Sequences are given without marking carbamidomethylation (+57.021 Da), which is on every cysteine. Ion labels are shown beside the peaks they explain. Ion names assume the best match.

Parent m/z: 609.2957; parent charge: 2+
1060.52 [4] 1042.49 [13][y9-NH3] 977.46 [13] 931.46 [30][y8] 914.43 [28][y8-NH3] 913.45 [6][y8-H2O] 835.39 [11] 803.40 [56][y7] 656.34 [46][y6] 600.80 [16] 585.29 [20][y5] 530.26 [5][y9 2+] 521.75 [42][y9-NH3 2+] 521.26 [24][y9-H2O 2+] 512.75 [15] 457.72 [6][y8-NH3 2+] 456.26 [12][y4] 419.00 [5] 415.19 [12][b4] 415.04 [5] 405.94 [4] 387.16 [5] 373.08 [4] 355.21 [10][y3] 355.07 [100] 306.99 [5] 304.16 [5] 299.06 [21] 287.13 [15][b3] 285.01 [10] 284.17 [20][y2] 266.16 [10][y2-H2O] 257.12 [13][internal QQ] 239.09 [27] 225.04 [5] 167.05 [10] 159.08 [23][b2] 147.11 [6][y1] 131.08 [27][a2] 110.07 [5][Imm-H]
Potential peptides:
1) SAQQFAETAHK [99%]
Modifications: none
Theoretical neutral mass: 1216.5836 Da
Bonds covered: 9 of 10
From protein: Syntaxin-binding protein 6 (STXBP6, Q8NFX7)
Protein positions: 193-203
Species: Homo sapiens
Residues whose order the peaks leave open: S1-A2

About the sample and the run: The sample was obtained from Homo sapiens. The data were collected using HCD fragmentation.